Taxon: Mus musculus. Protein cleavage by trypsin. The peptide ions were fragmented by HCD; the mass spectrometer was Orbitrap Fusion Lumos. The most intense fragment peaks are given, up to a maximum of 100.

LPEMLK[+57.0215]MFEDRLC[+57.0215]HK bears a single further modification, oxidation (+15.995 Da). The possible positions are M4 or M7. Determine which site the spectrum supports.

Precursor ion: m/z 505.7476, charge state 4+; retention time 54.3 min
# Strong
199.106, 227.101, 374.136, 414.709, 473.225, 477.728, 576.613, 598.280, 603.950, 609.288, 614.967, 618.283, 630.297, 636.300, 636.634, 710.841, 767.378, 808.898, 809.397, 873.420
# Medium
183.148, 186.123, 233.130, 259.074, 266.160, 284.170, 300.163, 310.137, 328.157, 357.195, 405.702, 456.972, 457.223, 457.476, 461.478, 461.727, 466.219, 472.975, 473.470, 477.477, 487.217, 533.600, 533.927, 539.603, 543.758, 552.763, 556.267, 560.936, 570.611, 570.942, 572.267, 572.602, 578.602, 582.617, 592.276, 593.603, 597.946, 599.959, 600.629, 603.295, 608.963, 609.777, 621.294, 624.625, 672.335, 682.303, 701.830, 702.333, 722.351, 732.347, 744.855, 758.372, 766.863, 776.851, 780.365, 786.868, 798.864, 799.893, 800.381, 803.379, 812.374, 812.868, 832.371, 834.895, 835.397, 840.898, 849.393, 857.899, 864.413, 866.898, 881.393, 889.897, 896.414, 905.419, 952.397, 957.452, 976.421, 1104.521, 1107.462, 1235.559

y9^2 at 618.283, y10^2 at 710.841 and y11^2 at 767.378 can be matched with the modification on M4, but not with it on M7. The site of modification is M4; the peptide is LPEM[+15.9949]LK[+57.0215]MFEDRLC[+57.0215]HK.

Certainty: 90%
What each peak is: 636.634 y14^3 iso1, 636.300 y14^3, 618.283 y9^2, 477.728 y14^4 iso1, 809.397 y12-CH4SO^2 iso1, 374.136 int(PEM[+15.9949]), 808.898 y12-CH4SO^2, 414.709 y6^2, 873.420 y13-CH4SO^2, 710.841 y10^2, 767.378 y11^2, 603.950 y13^3, 552.763 y8^2, 840.898 y12^2, 477.477 y14^4, 1235.559 y9, 905.419 y13^2, 284.170 y2, 405.702 y6-H2O^2, 702.333 y10-NH3^2, 957.452 y7, 896.414 y13-H2O^2, 357.195 y5^2, 1104.521 y8, 701.830 y10-H2O^2, 560.936 y12^3, 543.758 y8-H2O^2, 487.217 b4, 266.160 y2-H2O, 183.148 a2, 803.379 int(PEM[+15.9949]LK[+57.0215]M), 732.347 b11^2, 758.372 y11-H2O^2, 672.335 int(PEM[+15.9949]LK[+57.0215])